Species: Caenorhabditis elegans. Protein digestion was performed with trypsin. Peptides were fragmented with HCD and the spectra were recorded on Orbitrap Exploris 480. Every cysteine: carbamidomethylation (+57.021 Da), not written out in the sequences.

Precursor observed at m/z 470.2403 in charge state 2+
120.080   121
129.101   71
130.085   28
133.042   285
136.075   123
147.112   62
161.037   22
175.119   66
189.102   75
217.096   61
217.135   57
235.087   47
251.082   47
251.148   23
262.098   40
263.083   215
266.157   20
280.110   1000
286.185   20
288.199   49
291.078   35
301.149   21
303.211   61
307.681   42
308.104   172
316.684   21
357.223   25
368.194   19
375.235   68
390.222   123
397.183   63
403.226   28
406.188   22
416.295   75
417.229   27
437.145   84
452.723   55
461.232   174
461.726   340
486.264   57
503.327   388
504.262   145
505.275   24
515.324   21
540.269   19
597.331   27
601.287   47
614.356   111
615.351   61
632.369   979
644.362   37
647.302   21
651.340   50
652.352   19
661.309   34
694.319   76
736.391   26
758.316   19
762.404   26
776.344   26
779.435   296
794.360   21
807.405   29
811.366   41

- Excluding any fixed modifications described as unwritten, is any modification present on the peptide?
  No modification to report.

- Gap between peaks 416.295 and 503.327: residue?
  Delta = 87.032; match: serine (S) (residue mass 87.032).

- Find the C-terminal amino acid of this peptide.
  Lysine, symbol K.

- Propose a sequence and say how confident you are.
  CFESLRK
Probability correct: 99%

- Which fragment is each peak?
  imm(F) 120.080
y1-H2O+ 129.101
y1-NH3+ 130.085
a1+ 133.042
y1+ 147.112
a2+ 280.110
y2-NH3+ 286.185
y2+ 303.211
y5-H2O++ 307.681
b2+ 308.104
y5++ 316.684
internal-SLR 357.223
y6++ 390.222
b6++ 397.183
y3+ 416.295
b3+ 437.145
precursor-H2O++ 461.232
precursor-NH3++ 461.726
internal-ESLR 486.264
y4+ 503.327
y5-H2O+ 614.356
y5+ 632.369
y6-NH3+ 762.404
y6+ 779.435

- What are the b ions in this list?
  b2, b3 and b6.

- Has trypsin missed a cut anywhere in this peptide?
  Missed cleavage count: 1; located after R6.

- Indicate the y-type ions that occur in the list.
  y1, y2, y3, y4, y5 and y6.

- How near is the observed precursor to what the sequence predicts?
  The error is +1.8 ppm relative to the theoretical m/z of 470.2395.